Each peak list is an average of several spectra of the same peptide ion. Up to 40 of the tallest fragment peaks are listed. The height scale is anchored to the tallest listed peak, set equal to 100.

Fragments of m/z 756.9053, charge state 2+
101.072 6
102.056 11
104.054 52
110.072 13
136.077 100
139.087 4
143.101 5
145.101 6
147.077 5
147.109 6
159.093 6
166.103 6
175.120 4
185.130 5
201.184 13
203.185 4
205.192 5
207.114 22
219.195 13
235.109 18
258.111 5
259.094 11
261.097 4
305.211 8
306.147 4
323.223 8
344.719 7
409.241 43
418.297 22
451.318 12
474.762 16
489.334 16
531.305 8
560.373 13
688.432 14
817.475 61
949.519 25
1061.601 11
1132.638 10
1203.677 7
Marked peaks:
| m/z | ion |
|---|---|
| 136.077 | Imm-Y |
| 817.475 | b5 |
| 104.054 | Imm-M |
| 207.114 | AY-CO internal |
| 418.297 | b1 |
| 235.109 | AY internal |
| 489.334 | b2 |
| 688.432 | b4 |
| 560.373 | b3 |
| 102.056 | Imm-E |
| 1061.601 | b7 |
| 1132.638 | b8 |
| 305.211 | whole tag |
| 1203.677 | b9 |
| 101.072 | Imm-Q |
| 185.130 | LA internal |
| 147.077 | y2 |
| 258.111 | QE internal |
| 306.147 | AAY internal |
Interpretation: [+304.2054]-LAAQEMLAAYAG (prob. 0.99)
Elemental formula: C60[13C]7H109N16[15N]O20S | Calculated mass: 1511.7961 Da | Backbone bonds with an ion: 9 of 11 | Protein: Protein/nucleic acid deglycase 1 (hchA, P31658) | Taxon: Escherichia coli | Order not shown by the fragments: M6-L7, A11-G12

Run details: Organism of origin: Escherichia coli. These are HCD spectra.